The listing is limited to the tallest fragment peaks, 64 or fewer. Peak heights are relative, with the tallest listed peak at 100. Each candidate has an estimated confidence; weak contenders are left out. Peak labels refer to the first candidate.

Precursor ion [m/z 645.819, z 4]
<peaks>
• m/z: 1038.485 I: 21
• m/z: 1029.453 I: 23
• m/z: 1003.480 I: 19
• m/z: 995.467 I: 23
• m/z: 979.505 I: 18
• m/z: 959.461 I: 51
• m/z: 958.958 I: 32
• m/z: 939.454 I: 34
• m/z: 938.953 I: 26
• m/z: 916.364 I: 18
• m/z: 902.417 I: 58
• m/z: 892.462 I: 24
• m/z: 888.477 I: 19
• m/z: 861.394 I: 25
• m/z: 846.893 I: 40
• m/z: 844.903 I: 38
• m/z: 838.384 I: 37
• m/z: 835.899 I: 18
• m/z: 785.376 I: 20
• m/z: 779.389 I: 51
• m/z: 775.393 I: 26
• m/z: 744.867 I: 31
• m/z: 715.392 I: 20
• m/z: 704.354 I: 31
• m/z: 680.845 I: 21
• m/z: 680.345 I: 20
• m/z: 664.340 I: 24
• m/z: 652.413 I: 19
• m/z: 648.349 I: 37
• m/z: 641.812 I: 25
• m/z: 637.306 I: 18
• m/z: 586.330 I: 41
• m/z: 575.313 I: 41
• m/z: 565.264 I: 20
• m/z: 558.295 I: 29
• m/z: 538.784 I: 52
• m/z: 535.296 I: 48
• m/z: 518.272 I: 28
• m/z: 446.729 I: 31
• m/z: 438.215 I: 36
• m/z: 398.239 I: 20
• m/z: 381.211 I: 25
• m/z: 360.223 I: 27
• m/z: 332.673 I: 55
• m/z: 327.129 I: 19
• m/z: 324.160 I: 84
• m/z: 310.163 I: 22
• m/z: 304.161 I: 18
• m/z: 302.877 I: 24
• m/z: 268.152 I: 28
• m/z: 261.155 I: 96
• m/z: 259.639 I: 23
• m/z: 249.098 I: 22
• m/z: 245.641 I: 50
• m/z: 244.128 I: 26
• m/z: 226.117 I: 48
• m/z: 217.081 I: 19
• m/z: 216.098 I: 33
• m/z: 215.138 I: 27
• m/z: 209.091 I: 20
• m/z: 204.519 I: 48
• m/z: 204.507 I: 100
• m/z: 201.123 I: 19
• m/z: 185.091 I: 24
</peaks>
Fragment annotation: y2 (261.16); y3 (360.22); y5 (575.31); y6 (704.35); y7 (775.39); y8 (888.48); y12 2+ (680.35); y13 2+ (744.87); y15 2+ (844.90); b7 (892.46); b7 2+ (446.73); b14 2+ (846.89); b16 2+ (938.95); b17 2+ (1003.48); y2-NH3 (244.13); y15-H2O 2+ (835.90); b7-NH3 2+ (438.22); b14-NH3 2+ (838.38); b18-NH3 2+ (1038.49); y12 2+ isotope (680.85); b16 2+ isotope (939.45)
Proposed peptide: RVQHELEEAEERADIAESQVNK
Posterior probability: 0.90
Close rivals: none in contention
Modified residues: none; Monoisotopic mass: 2579.2576 Da; Intensity explained: 32%; Backbone bonds with an ion: 9 of 21; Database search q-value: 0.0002; Source protein: Myosin, heavy polypeptide 13, skeletal muscle (Myh13, B1AR69); Residues: 1902-1923; Species: Mus musculus; Order not fixed by the main ion series: R1-E7, E8-A9, E11-D14, S18-Q19, N21-K22

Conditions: The sample derives from Mus musculus. Sample details: genotype: wild type; treatment: anti-MCCA antibody pull-down. Enzyme used for proteolysis: trypsin. Acquisition details: instrument Q Exactive, fragmentation HCD.